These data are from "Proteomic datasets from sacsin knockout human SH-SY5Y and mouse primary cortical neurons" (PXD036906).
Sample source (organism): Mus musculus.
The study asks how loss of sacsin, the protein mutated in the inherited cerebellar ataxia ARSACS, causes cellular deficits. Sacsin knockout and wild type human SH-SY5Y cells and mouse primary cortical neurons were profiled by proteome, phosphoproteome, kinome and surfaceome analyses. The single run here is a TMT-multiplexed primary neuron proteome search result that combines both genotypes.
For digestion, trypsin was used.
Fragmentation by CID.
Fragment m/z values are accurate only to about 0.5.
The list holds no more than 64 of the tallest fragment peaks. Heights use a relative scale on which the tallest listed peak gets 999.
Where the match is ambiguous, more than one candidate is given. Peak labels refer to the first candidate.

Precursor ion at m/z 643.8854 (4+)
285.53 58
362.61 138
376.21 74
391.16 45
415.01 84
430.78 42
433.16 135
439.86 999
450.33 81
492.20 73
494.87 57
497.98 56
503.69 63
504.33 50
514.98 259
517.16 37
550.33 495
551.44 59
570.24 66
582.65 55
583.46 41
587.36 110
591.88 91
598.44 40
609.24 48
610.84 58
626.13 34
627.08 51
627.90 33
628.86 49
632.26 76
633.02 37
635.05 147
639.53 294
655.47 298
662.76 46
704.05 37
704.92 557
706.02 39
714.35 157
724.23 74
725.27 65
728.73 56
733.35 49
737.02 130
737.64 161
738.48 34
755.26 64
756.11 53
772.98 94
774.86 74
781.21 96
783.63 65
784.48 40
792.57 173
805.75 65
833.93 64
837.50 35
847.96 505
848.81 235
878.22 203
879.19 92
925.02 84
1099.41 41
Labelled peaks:
376.21 y1
433.16 y2
570.24 y3
627.08 y4
724.23 y5
362.61 y5(2+)
781.21 y6
878.22 y7
439.86 y7(2+)
632.26 y11(2+)
737.64 y13(2+)
772.98 y14(2+)
837.50 y15(2+)
587.36 b1
450.33 b5(2+)
514.98 b6(2+)
550.33 b7(2+)
655.47 b9(2+)
704.92 b10(2+)
847.96 b13(2+)
925.02 b15(2+)
609.24 y4-H2O
415.01 b4(2+) or y2-H2O
639.53 parent-H2O(4+)
879.19 y7 iso1
Sequences that fit:
1. (+229.16)-K(+229.16)AGLAEAPLVTGQPGPGHGK(+229.16) [99%]
Modifications: a TMT 6/10/11-plex tag on the N-terminus, a TMT 6/10/11-plex tag on K1 and a TMT 6/10/11-plex tag on K20; Chemical formula: C107[13C]12H197N28[15N]3O31; Intensity explained: 66%; Bonds covered: 13 of 19; Protein: Phosphatidylinositol 4-phosphate 5-kinase type-1 gamma (Pip5k1c, O70161)